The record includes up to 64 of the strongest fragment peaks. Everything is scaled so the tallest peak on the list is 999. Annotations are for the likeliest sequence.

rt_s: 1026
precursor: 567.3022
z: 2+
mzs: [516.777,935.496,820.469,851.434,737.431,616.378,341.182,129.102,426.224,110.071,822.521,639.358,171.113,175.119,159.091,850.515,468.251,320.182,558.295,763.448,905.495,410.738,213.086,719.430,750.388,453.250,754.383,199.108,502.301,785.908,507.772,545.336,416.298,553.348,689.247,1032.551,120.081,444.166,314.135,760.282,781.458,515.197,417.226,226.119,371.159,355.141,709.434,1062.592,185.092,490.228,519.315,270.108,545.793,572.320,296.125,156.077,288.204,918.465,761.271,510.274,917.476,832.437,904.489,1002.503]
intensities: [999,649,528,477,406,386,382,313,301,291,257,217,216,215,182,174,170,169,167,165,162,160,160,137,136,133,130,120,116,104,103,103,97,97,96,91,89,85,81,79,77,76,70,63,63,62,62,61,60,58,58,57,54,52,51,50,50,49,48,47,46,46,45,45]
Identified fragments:
120.081  imm F
171.113  a2
175.119  y1
185.092  int. PD-28
199.108  b2
213.086  int. PD
270.108  int. PDG
288.204  y2
296.125  b3-18
314.135  b3
371.159  b4
410.738  y7^2
416.298  y3
468.251  y8^2
507.772  y9-18^2
516.777  y9^2
545.336  y4
558.295  p-18^2
616.378  y5
763.448  y6
820.469  y7
918.465  y8-17
935.496  y8
1032.551  y9
Leading candidate: TPDGFAEKIR
Estimated confidence: 99%
Theoretical neutral mass: 1132.5877 Da | Share of listed intensity explained: 47% | Cleavages seen: 9 of 9 | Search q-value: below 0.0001 | Species: Akkermansia muciniphila | Neutral mass: 1132.590 Da
Looks chimeric with: VVRPTPSIPDHEVVR (3+), giving y4 502.301, b5 553.348, y5 639.358, b7 737.431, y6 754.383, b8 850.515, y7 851.434, b10 1062.592

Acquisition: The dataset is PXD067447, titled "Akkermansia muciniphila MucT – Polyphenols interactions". Sampled organism(s): Akkermansia muciniphila ATCC BAA-835. Sample details: strain: MucT (ATCC BAA-835); material: cells; medium: basal medium; treatment: vehicle control; time: 12 h. The peptides come from proteins digested with trypsin. Spectra were acquired by HCD fragmentation; the instrument was Orbitrap Exploris 480.